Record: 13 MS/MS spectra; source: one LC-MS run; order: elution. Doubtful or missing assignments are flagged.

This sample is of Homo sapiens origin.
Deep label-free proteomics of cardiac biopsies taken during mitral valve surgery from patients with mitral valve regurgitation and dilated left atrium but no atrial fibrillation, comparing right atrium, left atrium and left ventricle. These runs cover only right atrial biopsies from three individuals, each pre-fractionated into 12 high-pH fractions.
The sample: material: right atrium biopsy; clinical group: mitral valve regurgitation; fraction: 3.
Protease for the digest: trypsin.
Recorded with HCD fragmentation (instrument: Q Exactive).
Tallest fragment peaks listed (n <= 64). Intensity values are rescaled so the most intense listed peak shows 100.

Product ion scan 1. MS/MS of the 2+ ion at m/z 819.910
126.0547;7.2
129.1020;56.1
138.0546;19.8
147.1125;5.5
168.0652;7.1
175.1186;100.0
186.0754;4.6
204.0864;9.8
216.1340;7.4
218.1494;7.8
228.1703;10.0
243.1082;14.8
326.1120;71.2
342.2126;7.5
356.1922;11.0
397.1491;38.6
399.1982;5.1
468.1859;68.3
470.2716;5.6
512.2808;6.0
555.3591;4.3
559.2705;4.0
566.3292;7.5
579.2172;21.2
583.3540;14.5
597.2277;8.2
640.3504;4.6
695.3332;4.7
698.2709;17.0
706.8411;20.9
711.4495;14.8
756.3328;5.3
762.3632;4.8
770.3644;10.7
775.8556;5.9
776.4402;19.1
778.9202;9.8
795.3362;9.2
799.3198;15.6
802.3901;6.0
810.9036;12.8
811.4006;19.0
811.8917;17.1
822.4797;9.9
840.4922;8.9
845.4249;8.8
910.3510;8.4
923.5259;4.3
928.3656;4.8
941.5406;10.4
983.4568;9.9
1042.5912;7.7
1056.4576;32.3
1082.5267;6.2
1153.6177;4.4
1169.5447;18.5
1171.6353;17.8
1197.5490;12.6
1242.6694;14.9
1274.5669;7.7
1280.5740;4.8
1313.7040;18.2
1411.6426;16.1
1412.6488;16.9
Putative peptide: VKNQLKETTEAAC[+47.9847]R
P(correct): 85%
Other candidates: another sequence or form, probability 15%
Modified residues: trioxidation on C13
Formula: C65H115N21O26S
Protein: Glutathione S-transferase kappa 1 (GSTK1, Q9Y2Q3)
Protein's organism: Homo sapiens
Fragment assignments:
y1: 175.12
y2: 326.11
y3: 397.15
y4: 468.19
y5: 597.23
y6: 698.27
y7: 799.32
y8: 928.37
y9: 1056.46
y10: 1169.54
y12: 1411.64
b2: 228.17
b3: 342.21
b4: 470.27
b5: 583.35
b6: 711.45
b7: 840.49
b8: 941.54
b9: 1042.59
b10: 1171.64
b11: 1242.67
b12: 1313.70
y5-H2O: 579.22
y8-H2O: 910.35
y11-NH3: 1280.57
b5-NH3: 566.33
b7-H2O: 822.48
b8-H2O: 923.53
b10-H2O: 1153.62
a5: 555.36
precursor-H2O^2+: 810.90
precursor-NH3^2+: 811.40
int. NQ: 243.11
int. NQL: 356.19
y12 M+1: 1412.65

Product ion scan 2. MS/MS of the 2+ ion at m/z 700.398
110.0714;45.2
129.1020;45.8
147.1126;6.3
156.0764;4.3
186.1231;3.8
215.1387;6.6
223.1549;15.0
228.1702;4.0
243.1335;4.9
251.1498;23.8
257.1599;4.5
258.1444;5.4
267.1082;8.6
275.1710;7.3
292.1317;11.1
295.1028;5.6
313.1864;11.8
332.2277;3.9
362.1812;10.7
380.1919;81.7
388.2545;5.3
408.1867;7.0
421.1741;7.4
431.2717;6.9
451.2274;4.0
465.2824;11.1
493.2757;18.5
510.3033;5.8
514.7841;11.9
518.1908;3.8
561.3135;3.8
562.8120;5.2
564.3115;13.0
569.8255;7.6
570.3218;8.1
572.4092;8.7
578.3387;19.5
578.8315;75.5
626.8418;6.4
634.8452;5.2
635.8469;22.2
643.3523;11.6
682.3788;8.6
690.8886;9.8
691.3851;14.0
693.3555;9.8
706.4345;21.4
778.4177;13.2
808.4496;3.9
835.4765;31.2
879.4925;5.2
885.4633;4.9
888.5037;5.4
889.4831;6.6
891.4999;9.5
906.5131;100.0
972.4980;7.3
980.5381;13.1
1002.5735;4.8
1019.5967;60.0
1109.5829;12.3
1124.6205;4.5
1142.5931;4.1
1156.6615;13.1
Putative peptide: LEHLAEKFRQK via the M+1 peak
P(correct): 99%
Modified residues: none
Formula: C63H103N19O17
Protein: Alpha-actinin-2 (ACTN2, P35609)
Protein's organism: Homo sapiens
Fragment assignments:
y1: 147.11
y2: 275.17
y3: 431.27
y4: 578.34
y5: 706.43
y6: 835.48
y7: 906.51
y8: 1019.60
y8^2+: 510.30
y9: 1156.66
y9^2+: 578.83
y10^2+: 643.35
b2: 243.13
b3: 380.19
b4: 493.28
b5: 564.31
b6: 693.36
b9: 1124.62
b9^2+: 562.81
b10^2+: 626.84
y1-H2O: 129.10
y2-H2O: 257.16
y2-NH3: 258.14
y4-NH3: 561.31
y7-H2O: 888.50
y7-NH3: 889.48
y8-NH3: 1002.57
y9-H2O^2+: 569.83
y9-NH3^2+: 570.32
y10-NH3^2+: 634.85
b3-H2O: 362.18
a2: 215.14
a4: 465.28
precursor-H2O^2+: 690.89
precursor-NH3^2+: 691.39
int. HL-CO: 223.15
int. HL: 251.15
int. EH: 267.11
int. EHLA: 451.23
imm. H: 110.07

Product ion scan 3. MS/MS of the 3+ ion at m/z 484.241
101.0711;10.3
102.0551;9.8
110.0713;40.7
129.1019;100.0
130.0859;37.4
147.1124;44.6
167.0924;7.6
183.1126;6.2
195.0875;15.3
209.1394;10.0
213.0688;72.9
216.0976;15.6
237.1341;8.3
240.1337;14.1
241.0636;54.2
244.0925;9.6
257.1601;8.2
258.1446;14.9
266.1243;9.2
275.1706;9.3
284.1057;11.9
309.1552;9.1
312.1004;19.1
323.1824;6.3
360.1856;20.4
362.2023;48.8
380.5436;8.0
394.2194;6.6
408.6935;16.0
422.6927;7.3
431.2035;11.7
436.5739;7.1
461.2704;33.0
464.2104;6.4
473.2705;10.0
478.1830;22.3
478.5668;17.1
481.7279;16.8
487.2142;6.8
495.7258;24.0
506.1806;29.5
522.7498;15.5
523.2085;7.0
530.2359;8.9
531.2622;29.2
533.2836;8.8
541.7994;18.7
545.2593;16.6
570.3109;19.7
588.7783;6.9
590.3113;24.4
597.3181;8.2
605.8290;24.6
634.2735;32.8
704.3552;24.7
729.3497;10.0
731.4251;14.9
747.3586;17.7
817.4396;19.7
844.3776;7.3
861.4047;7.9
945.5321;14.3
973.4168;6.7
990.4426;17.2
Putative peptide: C[+39.9949]PAGHKLNEVSQK
P(correct): 75%
Other candidates: another sequence or form, probability 25%
Fragment assignments:
y1: 147.11
y2: 275.17
y3: 362.20
y4: 461.27
y5: 590.31
y6: 704.36
y7: 817.44
y8: 945.53
y8^2+: 473.27
y9^2+: 541.80
y10^2+: 570.31
y10^3+: 380.54
y11^2+: 605.83
y12^3+: 436.57
b2: 241.06
b3: 312.10
b5: 506.18
b6: 634.27
b7: 747.36
b8: 861.40
b8^2+: 431.20
b9: 990.44
b9^2+: 495.73
b10^2+: 545.26
b11^2+: 588.78
y1-H2O: 129.10
y1-NH3: 130.09
y2-H2O: 257.16
y2-NH3: 258.14
y9-NH3^2+: 533.28
y11-NH3^2+: 597.32
b7-H2O: 729.35
b8-NH3: 844.38
b8-NH3^2+: 422.69
b9-NH3: 973.42
b9-NH3^2+: 487.21
a2: 213.07
a3: 284.11
a5: 478.18
precursor-NH3^3+: 478.57
int. GH-CO: 167.09
int. GH: 195.09
int. SQ: 216.10
int. NE: 244.09
int. AGH: 266.12
int. GHK: 323.18
int. AGHK: 394.22
imm. Q: 101.07
imm. E: 102.06
imm. H: 110.07

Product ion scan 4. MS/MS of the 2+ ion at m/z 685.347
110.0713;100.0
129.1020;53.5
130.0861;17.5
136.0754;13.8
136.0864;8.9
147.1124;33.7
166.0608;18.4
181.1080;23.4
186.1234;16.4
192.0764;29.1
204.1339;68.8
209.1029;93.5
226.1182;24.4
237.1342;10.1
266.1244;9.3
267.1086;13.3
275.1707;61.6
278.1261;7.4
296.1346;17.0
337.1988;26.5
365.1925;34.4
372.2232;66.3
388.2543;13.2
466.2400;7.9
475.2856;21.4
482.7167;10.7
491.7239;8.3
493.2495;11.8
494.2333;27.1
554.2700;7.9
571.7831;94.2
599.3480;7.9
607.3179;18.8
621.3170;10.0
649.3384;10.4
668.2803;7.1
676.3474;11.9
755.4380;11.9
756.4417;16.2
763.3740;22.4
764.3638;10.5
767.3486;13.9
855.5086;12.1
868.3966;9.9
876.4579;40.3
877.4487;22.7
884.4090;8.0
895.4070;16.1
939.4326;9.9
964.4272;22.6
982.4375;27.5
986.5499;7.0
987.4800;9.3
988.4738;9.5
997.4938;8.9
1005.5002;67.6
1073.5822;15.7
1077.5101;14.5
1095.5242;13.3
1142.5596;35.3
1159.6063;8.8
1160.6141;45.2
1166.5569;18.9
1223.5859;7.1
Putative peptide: GAVHQ[+0.9840]LC[+57.0215]QSLAGK
P(correct): 99%
Modified residues: deamidation on Q5 and carbamidomethylation on C7
Formula: C57H96N18O19S
Protein: Dihydropteridine reductase (QDPR, P09417)
Protein's organism: Homo sapiens
Fragment assignments:
y1: 147.11
y2: 204.13
y3: 275.17
y4: 388.25
y5: 475.29
y7: 763.37
y8: 876.46
y9: 1005.50
y10: 1142.56
y10^2+: 571.78
y11^2+: 621.32
b4: 365.19
b5: 494.23
b6: 607.32
b7: 767.35
b8: 895.41
b9: 982.44
b9^2+: 491.72
b10: 1095.52
b11: 1166.56
b12: 1223.59
y1-H2O: 129.10
y1-NH3: 130.09
y2-H2O: 186.12
y9-NH3: 988.47
b9-H2O: 964.43
b9-H2O^2+: 482.72
b10-H2O: 1077.51
a4: 337.20
a5: 466.24
precursor-H2O^2+: 676.35
int. VH: 237.13
int. HQ[+0.9840]: 267.11
imm. H: 110.07

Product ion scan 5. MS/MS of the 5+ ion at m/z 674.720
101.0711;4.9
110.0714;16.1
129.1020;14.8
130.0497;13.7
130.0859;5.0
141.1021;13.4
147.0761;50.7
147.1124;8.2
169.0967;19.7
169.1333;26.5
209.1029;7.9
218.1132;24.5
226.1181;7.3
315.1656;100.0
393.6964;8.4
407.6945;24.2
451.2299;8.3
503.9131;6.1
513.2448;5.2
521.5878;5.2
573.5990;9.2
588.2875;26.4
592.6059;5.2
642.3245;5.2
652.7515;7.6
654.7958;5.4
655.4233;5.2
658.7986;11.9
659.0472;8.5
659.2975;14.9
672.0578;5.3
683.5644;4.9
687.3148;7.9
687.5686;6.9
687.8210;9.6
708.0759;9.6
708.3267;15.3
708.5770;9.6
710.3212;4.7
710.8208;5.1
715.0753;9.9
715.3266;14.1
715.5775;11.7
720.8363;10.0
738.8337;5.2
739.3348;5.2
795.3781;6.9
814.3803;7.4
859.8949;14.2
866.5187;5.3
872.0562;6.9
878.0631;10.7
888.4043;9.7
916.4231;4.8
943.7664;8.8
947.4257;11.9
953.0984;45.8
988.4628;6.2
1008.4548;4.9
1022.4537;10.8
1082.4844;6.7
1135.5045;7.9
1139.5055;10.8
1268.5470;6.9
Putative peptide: HALEHPEPGAEHNGLEGPNDSGRETPQPVPAQ via the M+2 peak
P(correct): 85%
Other candidates: another sequence or form, probability 15%
Modified residues: none
Formula: C142H215N45O51
Protein: Ankyrin repeat domain-containing protein 2 (ANKRD2, Q9GZV1)
Protein's organism: Homo sapiens
Fragment assignments:
y1: 147.08
y2: 218.11
y3: 315.17
b2: 209.10
b4: 451.23
b4^2+: 226.12
b5: 588.29
b7: 814.38
b7^2+: 407.69
b13^2+: 710.32
b14^2+: 738.83
b15^2+: 795.38
b16^2+: 859.89
b16^3+: 573.60
b17^2+: 888.40
b17^3+: 592.61
b25^3+: 878.06
b27^3+: 953.10
y1-NH3: 130.05
int. PA-CO: 141.10
int. PA: 169.10
imm. Q: 101.07
imm. H: 110.07
b13^2+ M+1: 710.82
b14^2+ M+1: 739.33

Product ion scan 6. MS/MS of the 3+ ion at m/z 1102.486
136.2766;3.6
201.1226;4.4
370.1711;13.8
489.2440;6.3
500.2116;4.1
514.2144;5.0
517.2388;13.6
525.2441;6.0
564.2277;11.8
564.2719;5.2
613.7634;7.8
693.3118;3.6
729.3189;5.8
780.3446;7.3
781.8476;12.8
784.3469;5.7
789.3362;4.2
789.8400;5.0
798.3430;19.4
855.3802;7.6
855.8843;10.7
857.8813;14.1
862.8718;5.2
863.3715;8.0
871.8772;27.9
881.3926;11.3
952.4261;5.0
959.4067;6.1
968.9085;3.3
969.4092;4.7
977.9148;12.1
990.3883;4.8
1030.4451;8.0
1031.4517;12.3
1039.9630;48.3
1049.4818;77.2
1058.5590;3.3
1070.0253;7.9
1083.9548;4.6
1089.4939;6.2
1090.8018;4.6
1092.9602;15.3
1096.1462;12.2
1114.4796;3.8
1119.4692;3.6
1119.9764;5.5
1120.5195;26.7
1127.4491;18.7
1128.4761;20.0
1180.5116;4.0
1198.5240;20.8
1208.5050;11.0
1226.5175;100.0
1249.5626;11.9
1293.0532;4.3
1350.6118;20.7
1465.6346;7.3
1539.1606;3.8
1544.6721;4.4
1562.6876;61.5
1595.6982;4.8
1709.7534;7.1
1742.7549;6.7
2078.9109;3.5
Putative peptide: EVC[+57.0215]DNSREHVPSGQFPDTEAPATSETSNSR via the M+1 peak
P(correct): 99%
Modified residues: carbamidomethylation on C3
Formula: C133H206N42O55S
Protein: Starch-binding domain-containing protein 1 (STBD1, O95210)
Protein's organism: Homo sapiens
Fragment assignments:
y5: 564.27
y6: 693.31
y7: 780.34
y8: 881.39
y9: 952.43
y10: 1049.48
y10^2+: 525.24
y11: 1120.52
y12: 1249.56
y13: 1350.61
y14: 1465.63
y15: 1562.69
y15^2+: 781.85
y16: 1709.75
y16^2+: 855.38
y20: 2078.91
y20^2+: 1039.96
y21^2+: 1089.49
b8: 990.39
b9: 1127.45
b9^2+: 564.23
b10: 1226.52
b10^2+: 613.76
b14^2+: 798.34
b15: 1742.75
b15^2+: 871.88
b17^2+: 977.91
b19^2+: 1092.96
b20^2+: 1128.48
y15-H2O: 1544.67
y20-NH3^2+: 1031.45
b10-H2O: 1208.51
b14-H2O^2+: 789.34
b15-H2O^2+: 862.87
b17-H2O^2+: 968.91
b17-NH3^2+: 969.41
b19-H2O^2+: 1083.95
b20-H2O^2+: 1119.47
b20-NH3^2+: 1119.98
a2: 201.12
a10: 1198.52
precursor-H2O^3+: 1096.15
int. PSGQ: 370.17
int. PDTEA: 514.21
int. PSGQF: 517.24
b14-H2O^2+ M+1: 789.84
y16^2+ M+1: 855.88
b15-H2O^2+ M+1: 863.37

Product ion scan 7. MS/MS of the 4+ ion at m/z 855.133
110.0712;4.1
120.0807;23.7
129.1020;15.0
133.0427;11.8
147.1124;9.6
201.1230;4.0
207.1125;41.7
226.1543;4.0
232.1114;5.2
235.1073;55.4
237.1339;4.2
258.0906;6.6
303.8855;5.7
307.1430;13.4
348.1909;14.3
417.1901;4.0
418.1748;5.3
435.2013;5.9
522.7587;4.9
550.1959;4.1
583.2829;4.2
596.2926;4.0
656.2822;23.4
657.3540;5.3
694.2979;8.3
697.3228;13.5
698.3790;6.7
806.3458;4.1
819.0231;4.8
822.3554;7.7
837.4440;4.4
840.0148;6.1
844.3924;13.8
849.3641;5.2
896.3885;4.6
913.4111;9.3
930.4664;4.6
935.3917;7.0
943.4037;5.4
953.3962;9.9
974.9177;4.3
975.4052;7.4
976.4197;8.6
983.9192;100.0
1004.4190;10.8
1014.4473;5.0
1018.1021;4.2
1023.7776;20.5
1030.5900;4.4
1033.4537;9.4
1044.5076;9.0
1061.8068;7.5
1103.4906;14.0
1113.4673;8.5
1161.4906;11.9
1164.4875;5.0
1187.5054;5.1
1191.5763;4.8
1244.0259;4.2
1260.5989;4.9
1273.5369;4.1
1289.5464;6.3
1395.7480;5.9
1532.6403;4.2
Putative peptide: SFIPKDNQNFC[+57.0215]VPC[+57.0215]YEKQHAMQC[+57.0215]VQC[+57.0215]K via the M+1 peak
P(correct): 99%
Modified residues: carbamidomethylation on C11, carbamidomethylation on C14, carbamidomethylation on C23 and carbamidomethylation on C26
Formula: C145H222N42O44S5
Protein: Four and a half LIM domains protein 2 (FHL2, Q14192)
Protein's organism: Homo sapiens
Fragment assignments:
y1: 147.11
y2: 307.14
y3: 435.20
y5: 694.30
y6: 822.36
y7: 953.40
y9: 1161.49
y10: 1289.55
y14^2+: 935.39
y15^2+: 983.92
y15^3+: 656.28
y16^2+: 1033.45
y17^2+: 1113.47
y19^2+: 1244.03
y24^3+: 1023.78
b2: 235.11
b3: 348.19
b8: 930.47
b9: 1044.51
b9^2+: 522.76
b10: 1191.58
b10^2+: 596.29
y1-H2O: 129.10
y3-H2O: 417.19
y3-NH3: 418.17
y15-H2O^2+: 974.92
y15-NH3^2+: 975.41
a2: 207.11
int. PK: 226.15
int. PC[+57.0215]: 258.09
int. PC[+57.0215]YE: 550.20
int. PKDNQ: 583.28
int. PKDNQN: 697.32
int. PC[+57.0215]YEKQ: 806.35
imm. H: 110.07
imm. F: 120.08
imm. C(cam): 133.04

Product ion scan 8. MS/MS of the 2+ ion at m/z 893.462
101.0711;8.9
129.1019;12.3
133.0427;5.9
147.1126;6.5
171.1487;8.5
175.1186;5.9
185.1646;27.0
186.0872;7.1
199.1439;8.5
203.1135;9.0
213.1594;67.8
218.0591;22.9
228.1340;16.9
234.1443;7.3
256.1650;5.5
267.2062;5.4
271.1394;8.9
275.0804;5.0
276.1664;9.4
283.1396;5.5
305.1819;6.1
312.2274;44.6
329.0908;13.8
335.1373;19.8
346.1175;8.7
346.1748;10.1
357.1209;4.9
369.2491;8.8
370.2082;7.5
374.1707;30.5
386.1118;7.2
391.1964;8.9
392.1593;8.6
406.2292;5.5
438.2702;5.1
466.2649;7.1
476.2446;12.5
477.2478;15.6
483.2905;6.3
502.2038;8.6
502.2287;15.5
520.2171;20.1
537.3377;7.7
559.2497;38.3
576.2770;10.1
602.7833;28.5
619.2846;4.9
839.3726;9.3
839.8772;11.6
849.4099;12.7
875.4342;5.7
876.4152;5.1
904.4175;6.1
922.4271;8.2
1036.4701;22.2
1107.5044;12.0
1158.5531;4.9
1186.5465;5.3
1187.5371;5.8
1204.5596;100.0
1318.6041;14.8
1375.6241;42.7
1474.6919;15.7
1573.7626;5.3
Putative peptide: VIVVGNPANT[+27.9949]NC[+57.0215]LTASK
P(correct): 85%
Other candidates: another sequence or form, probability 15%
Modified residues: formylation on T10 and carbamidomethylation on C12
Formula: C75H128N22O26S
Protein: Malate dehydrogenase, cytoplasmic (MDH1, P40925)
Protein's organism: Homo sapiens
Fragment assignments:
y1: 147.11
y2: 234.14
y3: 305.18
y4: 406.23
y8: 922.43
y9: 1036.47
y10: 1107.50
y11: 1204.56
y11^2+: 602.78
y12: 1318.60
y13: 1375.62
y14: 1474.69
y15: 1573.76
b2: 213.16
b3: 312.23
y1-H2O: 129.10
y8-H2O: 904.42
y11-H2O: 1186.55
y11-NH3: 1187.54
a2: 185.16
int. VV-CO: 171.15
int. AN: 186.09
int. VV: 199.14
int. VVG: 256.17
int. VGN: 271.14
int. NC[+57.0215]: 275.08
int. NPA: 283.14
int. IVVG: 369.25
int. VVGN: 370.21
imm. C(cam): 133.04

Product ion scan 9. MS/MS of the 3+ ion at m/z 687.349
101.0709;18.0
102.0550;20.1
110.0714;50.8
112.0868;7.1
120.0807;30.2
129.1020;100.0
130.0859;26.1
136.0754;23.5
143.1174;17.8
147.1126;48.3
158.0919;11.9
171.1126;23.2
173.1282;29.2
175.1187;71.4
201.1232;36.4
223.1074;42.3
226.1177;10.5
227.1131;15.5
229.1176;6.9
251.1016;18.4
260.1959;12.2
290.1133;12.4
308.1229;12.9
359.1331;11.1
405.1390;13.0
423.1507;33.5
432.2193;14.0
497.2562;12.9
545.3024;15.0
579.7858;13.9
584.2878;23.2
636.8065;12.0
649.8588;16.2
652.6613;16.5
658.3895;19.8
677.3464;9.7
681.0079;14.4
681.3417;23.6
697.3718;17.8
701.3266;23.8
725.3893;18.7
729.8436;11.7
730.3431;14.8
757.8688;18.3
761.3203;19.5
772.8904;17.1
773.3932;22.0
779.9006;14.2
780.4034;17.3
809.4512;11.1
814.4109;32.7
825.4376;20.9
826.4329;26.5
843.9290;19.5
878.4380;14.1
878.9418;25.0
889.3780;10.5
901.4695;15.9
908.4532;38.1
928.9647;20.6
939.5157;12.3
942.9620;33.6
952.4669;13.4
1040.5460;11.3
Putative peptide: SREQMEQLRNELLQER via the M+1 peak
P(correct): 99%
Modified residues: none
Formula: C83H143N29O30S
Protein: Cingulin-like protein 1 (CGNL1, Q0VF96)
Protein's organism: Homo sapiens
Fragment assignments:
y1: 175.12
y3: 432.22
y4: 545.30
y5: 658.39
y7: 901.47
y10^2+: 649.86
y12^2+: 779.90
y13^2+: 843.93
y14^2+: 908.45
b6: 761.32
b7: 889.38
b9^2+: 579.79
b10^2+: 636.81
b11^2+: 701.33
b12^2+: 757.87
b13^2+: 814.41
b14^2+: 878.44
b15^2+: 942.96
y1-NH3: 158.09
y8-NH3: 1040.55
b2-NH3: 227.11
precursor-H2O^3+: 681.01
precursor-NH3^3+: 681.34
imm. Q: 101.07
imm. E: 102.06
imm. R-NH3: 112.09
y12^2+ M+1: 780.40
b14^2+ M+1: 878.94

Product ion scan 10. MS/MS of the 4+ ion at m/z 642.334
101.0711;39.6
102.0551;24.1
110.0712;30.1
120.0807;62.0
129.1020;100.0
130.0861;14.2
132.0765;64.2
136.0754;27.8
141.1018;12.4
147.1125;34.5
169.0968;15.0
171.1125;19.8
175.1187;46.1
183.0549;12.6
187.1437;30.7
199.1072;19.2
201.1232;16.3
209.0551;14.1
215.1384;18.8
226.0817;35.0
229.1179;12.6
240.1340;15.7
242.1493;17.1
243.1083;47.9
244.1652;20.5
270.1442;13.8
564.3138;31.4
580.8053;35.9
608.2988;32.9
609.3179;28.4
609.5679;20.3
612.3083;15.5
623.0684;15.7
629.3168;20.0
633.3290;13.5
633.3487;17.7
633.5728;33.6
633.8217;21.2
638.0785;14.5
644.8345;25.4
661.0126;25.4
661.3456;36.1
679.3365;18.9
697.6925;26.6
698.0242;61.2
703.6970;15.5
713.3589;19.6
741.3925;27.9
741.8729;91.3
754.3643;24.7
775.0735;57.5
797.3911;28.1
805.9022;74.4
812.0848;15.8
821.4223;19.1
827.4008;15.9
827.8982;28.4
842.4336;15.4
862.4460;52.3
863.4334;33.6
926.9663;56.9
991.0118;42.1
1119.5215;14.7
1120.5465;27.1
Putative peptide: NQTLQKEIQGHQPRIDDIFER via the M+1 peak
P(correct): 99%
Modified residues: none
Formula: C110H177N35O36
Protein: Spectrin beta chain, non-erythrocytic 1 (SPTBN1, Q01082)
Protein's organism: Homo sapiens
Fragment assignments:
y1: 175.12
y4: 564.31
y5: 679.34
y9^2+: 580.81
y10^2+: 644.83
y11^2+: 713.36
y12^2+: 741.87
y13^2+: 805.90
y14^2+: 862.45
y15^2+: 926.97
y16^2+: 991.01
y16^3+: 661.01
y17^3+: 703.70
y18^3+: 741.39
y19^3+: 775.07
b2: 243.11
b7: 842.43
y13-NH3^2+: 797.39
b2-NH3: 226.08
b14-NH3^2+: 821.42
int. TL-CO: 187.14
int. ID-CO: 201.12
int. TL: 215.14
int. ID: 229.12
int. LQ: 242.15
imm. Q: 101.07
imm. E: 102.06
imm. H: 110.07
imm. F: 120.08
y16^3+ M+1: 661.35

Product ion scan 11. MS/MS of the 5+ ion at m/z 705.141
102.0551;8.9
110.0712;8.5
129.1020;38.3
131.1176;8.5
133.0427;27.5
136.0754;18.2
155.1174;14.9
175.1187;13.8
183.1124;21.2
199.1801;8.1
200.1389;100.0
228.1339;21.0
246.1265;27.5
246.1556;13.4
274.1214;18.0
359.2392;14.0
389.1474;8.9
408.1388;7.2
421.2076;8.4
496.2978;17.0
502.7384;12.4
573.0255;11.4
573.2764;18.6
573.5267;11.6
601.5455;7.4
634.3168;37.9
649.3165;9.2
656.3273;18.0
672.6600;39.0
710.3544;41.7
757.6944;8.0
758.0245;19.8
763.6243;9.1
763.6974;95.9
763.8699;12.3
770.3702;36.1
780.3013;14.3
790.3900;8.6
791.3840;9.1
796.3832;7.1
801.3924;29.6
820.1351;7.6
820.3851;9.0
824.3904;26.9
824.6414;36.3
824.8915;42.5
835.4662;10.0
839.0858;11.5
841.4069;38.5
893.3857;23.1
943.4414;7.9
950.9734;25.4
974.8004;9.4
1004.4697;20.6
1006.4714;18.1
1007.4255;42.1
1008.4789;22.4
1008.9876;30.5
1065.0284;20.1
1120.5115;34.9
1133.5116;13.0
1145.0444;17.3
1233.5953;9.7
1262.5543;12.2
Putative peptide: NLN[+0.9840]EKDYELLC[+57.0215]LDGTRKPVEEYANC[+57.0215]HLAR
P(correct): 80%
Other candidates: N[+0.9840]LNEKDYELLC[+57.0215]LDGTRKPVEEYANC[+57.0215]HLAR, probability 10%
Same sequence; the site is what is uncertain.
Protein: Serotransferrin (TF, P02787)
Protein's organism: Homo sapiens
Fragment assignments for the first candidate:
y1: 175.12
y2: 246.16
y3: 359.24
y4: 496.30
y5: 656.33
y6: 770.37
y7: 841.41
y7^2+: 421.21
y8: 1004.47
y8^2+: 502.74
y9: 1133.51
y10: 1262.55
y16^2+: 950.97
y16^3+: 634.32
y17^2+: 1008.48
y17^3+: 672.66
y18^2+: 1065.03
y18^3+: 710.35
y19^2+: 1145.04
y19^3+: 763.70
y20^3+: 801.39
y21^3+: 839.09
y24^3+: 974.80
b2: 228.13
b8: 1007.43
b9: 1120.51
b10: 1233.60
a2: 200.14
int. LC[+57.0215]-CO: 246.13
int. LC[+57.0215]: 274.12
int. C[+57.0215]LD: 389.15
int. DYE: 408.14
imm. E: 102.06
imm. H: 110.07
imm. C(cam): 133.04
imm. Y: 136.08
y17^2+ M+1: 1008.99

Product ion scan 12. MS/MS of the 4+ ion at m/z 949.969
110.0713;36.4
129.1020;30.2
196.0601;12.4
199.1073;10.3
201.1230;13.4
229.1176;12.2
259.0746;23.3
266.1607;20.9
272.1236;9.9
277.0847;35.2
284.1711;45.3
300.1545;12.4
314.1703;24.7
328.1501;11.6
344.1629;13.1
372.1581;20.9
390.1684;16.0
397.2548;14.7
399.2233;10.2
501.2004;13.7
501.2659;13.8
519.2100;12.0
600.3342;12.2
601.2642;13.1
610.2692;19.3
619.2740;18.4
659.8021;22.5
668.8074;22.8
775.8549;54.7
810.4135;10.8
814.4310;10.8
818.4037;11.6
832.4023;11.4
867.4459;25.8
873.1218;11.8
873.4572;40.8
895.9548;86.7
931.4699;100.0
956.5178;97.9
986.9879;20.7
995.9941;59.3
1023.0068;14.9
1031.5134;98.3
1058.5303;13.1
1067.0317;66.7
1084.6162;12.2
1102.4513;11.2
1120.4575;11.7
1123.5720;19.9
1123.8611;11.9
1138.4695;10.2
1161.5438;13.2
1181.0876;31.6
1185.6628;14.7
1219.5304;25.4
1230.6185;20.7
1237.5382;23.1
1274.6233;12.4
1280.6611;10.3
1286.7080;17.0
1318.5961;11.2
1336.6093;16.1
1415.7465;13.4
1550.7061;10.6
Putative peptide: EM[+15.9949]IESMKEGSVVVDLAAEAGGNFETTKPGELYIHK via the M+1 peak
P(correct): 99%
Modified residues: oxidation on M2
Formula: C165H263N41O57S2
Protein: NAD(P) transhydrogenase, mitochondrial (NNT, Q13423)
Protein's organism: Homo sapiens
Fragment assignments:
y2: 284.17
y3: 397.25
y8: 956.52
y9: 1084.62
y10: 1185.66
y11: 1286.71
y12: 1415.75
y15^2+: 867.45
y16^2+: 895.95
y17^2+: 931.47
y18^2+: 995.99
y19^2+: 1031.51
y20^2+: 1067.03
y21^2+: 1123.57
y22^2+: 1181.09
y23^2+: 1230.62
b2: 277.08
b3: 390.17
b4: 519.21
b10: 1138.47
b11: 1237.54
b11^2+: 619.27
b12: 1336.61
b12^2+: 668.81
b14: 1550.71
b14^2+: 775.85
b15^2+: 832.40
y1-H2O: 129.10
y2-H2O: 266.16
y18-H2O^2+: 986.99
y19-NH3^2+: 1023.01
b2-H2O: 259.07
b3-H2O: 372.16
b4-H2O: 501.20
b10-H2O: 1120.46
b11-H2O: 1219.53
b11-H2O^2+: 610.27
b12-H2O: 1318.60
b12-H2O^2+: 659.80
int. DL-CO: 201.12
int. DL: 229.12
int. AAE: 272.12
int. DLA: 300.15
int. VVD: 314.17
int. VDLA: 399.22
imm. H: 110.07

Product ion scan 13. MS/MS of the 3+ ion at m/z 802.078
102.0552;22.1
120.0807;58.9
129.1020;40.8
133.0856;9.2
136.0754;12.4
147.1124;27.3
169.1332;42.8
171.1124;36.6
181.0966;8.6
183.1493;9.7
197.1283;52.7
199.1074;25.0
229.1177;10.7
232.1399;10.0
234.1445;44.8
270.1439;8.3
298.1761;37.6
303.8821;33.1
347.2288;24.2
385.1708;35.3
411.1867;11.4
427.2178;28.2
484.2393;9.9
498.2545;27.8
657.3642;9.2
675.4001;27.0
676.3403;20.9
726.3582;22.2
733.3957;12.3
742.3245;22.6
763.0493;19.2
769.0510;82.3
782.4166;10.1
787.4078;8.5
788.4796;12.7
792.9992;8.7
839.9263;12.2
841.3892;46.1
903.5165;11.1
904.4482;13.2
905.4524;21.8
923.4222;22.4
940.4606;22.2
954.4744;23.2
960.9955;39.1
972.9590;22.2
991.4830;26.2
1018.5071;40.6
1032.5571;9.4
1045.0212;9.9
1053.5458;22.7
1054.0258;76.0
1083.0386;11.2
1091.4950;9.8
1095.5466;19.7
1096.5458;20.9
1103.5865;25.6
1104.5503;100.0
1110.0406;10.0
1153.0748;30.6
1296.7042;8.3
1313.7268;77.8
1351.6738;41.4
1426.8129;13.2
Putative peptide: no reliable match